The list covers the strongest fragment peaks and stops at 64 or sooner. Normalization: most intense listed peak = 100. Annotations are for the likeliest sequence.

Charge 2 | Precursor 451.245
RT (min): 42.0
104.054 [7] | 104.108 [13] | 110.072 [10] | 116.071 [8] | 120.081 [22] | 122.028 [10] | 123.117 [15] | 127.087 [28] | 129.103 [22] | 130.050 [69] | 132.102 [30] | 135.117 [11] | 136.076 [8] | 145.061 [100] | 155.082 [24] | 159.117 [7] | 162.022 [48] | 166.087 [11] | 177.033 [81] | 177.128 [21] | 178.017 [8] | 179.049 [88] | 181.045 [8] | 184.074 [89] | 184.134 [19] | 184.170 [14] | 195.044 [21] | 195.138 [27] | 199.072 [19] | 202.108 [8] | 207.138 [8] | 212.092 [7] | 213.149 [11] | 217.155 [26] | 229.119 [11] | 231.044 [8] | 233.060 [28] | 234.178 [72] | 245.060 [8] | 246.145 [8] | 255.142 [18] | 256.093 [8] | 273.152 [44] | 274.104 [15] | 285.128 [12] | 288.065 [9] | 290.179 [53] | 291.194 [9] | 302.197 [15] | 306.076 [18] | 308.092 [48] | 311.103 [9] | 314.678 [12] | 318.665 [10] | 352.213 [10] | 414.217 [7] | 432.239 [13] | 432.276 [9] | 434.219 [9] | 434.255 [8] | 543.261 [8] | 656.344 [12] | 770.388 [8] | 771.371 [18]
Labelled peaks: 132.102: y1+ | 246.145: y2+ | 155.082: b2+ | 414.217: b4+ | 543.261: b5+ | 656.344: b6+ | 770.388: b7+ | 229.119: y2-NH3+ | 127.087: a2+ | 104.054: imm(M)
Best hit: GPMKEINL
ID confidence: 90%
Mods: none | Chemical formula: C39H68N10O12S | Explained intensity: 10% | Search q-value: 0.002

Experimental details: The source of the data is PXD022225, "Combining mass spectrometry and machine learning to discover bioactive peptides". The sample derives from Mus musculus. The sample: material: liver; strain: C57BL/KS; genotype: Lepr db/+; health: lean control; time: age 15 weeks. Protease treatment was omitted before the peptides were measured. Fragmentation was carried out by HCD.